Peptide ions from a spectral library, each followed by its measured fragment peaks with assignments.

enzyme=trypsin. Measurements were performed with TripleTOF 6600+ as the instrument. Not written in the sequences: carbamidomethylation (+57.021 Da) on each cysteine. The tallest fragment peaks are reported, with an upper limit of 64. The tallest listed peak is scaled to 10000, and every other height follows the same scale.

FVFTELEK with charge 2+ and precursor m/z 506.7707
120.081 / 2871 Imm-F
129.103 / 212 y1-H2O
147.112 / 272 y1
175.115 / 212
185.165 / 182
199.181 / 1754
200.182 / 452
217.082 / 182
219.149 / 5146 a2
227.177 / 576
247.144 / 2477 b2
333.190 / 482
361.151 / 121
383.709 / 151 y6(2+)
384.207 / 195
389.236 / 302 y3
390.245 / 162
394.206 / 182 b3
441.253 / 182
473.238 / 227
493.222 / 676
497.257 / 151
512.238 / 118
518.280 / 302 y4
519.280 / 303
528.589 / 151
531.235 / 272
564.252 / 326
588.276 / 182
600.604 / 242
600.949 / 364
601.271 / 151
619.333 / 584 y5
620.332 / 892
621.292 / 181
679.284 / 1130
713.388 / 212
741.385 / 184
748.383 / 151 y6-H2O
749.391 / 332
757.407 / 313
765.002 / 151
766.397 / 4207 y6
767.402 / 10000
778.351 / 786
792.360 / 242
792.881 / 151
797.296 / 151
854.463 / 235
865.460 / 182 y7
866.473 / 963
891.434 / 303
901.537 / 121
910.388 / 212
967.556 / 242
995.534 / 182
1013.533 / 423
1022.466 / 166
1023.476 / 212
1024.569 / 251
1058.435 / 151
1272.568 / 302
1463.730 / 242
Estimated confidence: high